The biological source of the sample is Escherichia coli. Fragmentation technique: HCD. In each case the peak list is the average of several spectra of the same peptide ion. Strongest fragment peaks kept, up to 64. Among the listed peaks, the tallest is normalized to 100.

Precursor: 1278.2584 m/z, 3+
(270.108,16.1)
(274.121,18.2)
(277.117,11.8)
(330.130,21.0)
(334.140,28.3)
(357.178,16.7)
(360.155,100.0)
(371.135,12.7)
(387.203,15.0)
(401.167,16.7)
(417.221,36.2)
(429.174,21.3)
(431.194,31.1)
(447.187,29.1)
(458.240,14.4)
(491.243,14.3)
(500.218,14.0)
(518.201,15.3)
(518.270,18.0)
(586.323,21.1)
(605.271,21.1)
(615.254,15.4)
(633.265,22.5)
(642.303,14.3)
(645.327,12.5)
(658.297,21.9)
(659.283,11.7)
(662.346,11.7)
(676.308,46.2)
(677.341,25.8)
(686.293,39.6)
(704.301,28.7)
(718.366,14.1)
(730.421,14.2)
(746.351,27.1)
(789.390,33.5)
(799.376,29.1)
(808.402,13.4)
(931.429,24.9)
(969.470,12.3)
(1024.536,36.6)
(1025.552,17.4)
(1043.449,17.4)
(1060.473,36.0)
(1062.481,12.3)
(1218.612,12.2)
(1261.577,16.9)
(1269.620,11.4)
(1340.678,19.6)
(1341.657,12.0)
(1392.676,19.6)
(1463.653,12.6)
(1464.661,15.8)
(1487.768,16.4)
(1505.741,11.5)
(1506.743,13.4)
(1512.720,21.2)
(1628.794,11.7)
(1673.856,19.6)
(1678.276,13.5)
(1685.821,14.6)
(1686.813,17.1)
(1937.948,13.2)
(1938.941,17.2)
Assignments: {"491.24": "y4+", "677.34": "y6+", "1024.54": "y9+", "1340.68": "y13+", "1512.72": "y15+", "1937.95": "y19+", "969.47": "y19++", "334.14": "b3+", "387.20": "y7-NH3++", "1025.55": "y9+ 13C", "1938.94": "y19+ 13C"}
Putative IDs:
1. DAFAQGEDIVLSEEN(deam)EFPTQVGDASGTPHLSVGC(cam)VR, 60%